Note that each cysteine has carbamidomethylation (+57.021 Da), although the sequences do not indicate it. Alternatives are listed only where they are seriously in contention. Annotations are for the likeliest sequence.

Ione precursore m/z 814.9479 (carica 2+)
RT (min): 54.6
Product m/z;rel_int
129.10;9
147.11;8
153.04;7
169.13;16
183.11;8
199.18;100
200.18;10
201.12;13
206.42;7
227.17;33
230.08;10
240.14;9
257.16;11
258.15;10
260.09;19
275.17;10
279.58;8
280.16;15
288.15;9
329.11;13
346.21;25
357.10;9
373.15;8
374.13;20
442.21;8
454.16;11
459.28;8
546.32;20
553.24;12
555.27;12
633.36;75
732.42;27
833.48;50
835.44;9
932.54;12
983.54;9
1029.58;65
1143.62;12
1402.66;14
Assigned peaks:
m/z 147.11: y1
m/z 275.17: y2
m/z 346.21: y3
m/z 546.32: y5
m/z 633.36: y6
m/z 732.42: y7
m/z 833.48: y8
m/z 932.54: y9
m/z 1029.58: y10
m/z 1143.62: y11
m/z 227.17: b2
m/z 129.10: y1-H2O
m/z 258.15: y2-NH3
m/z 199.18: a2
m/z 201.12: int IS
m/z 230.08: int DN
m/z 260.09: int SGD
m/z 288.15: int TVS
Shortlist:
1. IISGDNPVTVSSIAQK, probability 50%
2. IISGDNPVTVSSLAQK, probability 50%
Mass alone cannot separate the I and L versions.

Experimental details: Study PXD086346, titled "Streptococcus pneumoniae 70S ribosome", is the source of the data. Species of origin: Streptococcus pneumoniae TIGR4. Sample details: strain: TIGR4; material: purified 70S ribosome; genotype: wild type; extract: in-gel trypsin digest, three gel slices. Protease: trypsin. Instrument: Q Exactive HF.